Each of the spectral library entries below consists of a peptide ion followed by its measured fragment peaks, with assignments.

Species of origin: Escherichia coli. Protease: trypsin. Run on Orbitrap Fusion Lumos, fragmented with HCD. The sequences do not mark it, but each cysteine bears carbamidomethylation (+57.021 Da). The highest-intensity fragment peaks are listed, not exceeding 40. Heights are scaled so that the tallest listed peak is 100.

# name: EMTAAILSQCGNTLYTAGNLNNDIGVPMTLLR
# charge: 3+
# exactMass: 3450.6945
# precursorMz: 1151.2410
|Ion m/z|RelativeIntensity|assignment|
|---|---|---|
|175.119|5|y1+|
|178.288|23||
|288.204|4|y2+|
|401.288|3|y3+|
|415.166|3|b4-H2O+|
|486.203|4|b5-H2O+|
|502.337|5|y4+|
|504.214|8|b5+|
|599.288|5|b6-H2O+|
|617.299|12|b6+|
|712.373|4|b7-H2O+|
|730.385|7|b7+|
|730.431|100|y6+|
|817.415|3|b8+|
|829.499|6|y7+|
|886.521|30|y8+|
|899.980|4|y17++|
|981.513|3|y18++|
|999.605|8|y9+|
|1055.506|4||
|1105.507|3|b10+|
|1114.632|6|y10+|
|1145.569|7|prec-NH3+++|
|1228.676|7|y11+|
|1275.094|3||
|1312.617|5||
|1342.719|14|y12+|
|1352.650|3||
|1353.141|6||
|1361.657|8||
|1377.619|3|b13+|
|1418.216|4|y26++|
|1455.804|4|y13+|
|1472.692|3|b14-H2O+|
|1490.705|6|b14+|
|1626.868|6|y15+|
|1627.871|7|y15+ isotope|
|1653.767|6|b15+|
|1697.905|3|y16+|
|1825.850|3|b17+|
Probability correct: 99%